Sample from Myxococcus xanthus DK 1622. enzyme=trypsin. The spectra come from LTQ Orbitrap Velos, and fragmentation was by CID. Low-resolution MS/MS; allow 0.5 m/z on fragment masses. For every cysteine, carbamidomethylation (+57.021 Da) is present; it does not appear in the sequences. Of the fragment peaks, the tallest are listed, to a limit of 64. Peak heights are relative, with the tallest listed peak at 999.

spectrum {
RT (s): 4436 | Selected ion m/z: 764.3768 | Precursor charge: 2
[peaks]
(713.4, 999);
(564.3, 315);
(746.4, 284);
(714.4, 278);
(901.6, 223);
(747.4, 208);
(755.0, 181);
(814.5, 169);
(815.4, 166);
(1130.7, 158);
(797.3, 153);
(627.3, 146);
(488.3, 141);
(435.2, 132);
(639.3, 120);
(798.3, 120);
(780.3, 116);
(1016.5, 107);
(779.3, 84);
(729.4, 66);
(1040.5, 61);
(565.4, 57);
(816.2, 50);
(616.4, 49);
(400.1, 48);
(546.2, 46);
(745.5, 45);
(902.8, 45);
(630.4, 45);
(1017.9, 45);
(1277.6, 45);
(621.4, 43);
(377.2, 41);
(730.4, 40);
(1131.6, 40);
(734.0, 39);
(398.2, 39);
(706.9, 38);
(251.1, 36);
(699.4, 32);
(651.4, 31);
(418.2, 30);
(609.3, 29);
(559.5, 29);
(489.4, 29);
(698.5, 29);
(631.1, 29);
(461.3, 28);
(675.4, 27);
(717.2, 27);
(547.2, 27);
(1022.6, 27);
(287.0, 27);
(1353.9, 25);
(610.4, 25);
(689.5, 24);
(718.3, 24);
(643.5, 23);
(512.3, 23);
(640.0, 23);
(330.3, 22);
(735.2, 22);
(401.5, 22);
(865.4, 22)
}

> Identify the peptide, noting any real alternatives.
SYFNDSTPGASLLR
Match confidence: very strong, 99%

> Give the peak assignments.
488.3 is y4+, 559.5 is y5+, 616.4 is y6+, 713.4 is y7+, 814.5 is y8+, 901.6 is y9+, 1016.5 is y10+, 1130.7 is y11+, 1277.6 is y12+, 639.3 is y12++, 251.1 is b2+, 398.2 is b3+, 512.3 is b4+, 627.3 is b5+, 815.4 is b7+, 1040.5 is b10+, 609.3 is b5-H2O+, 797.3 is b7-H2O+, 489.4 is y4+ M+1, 816.2 is b7+ M+1, 1131.6 is y11+ M+1

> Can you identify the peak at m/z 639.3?
The annotation at m/z 639.3 is y12++, which stands for the last 12 residues (FNDSTPGASLLR), charge 2+.

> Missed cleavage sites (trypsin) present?
The peptide contains none.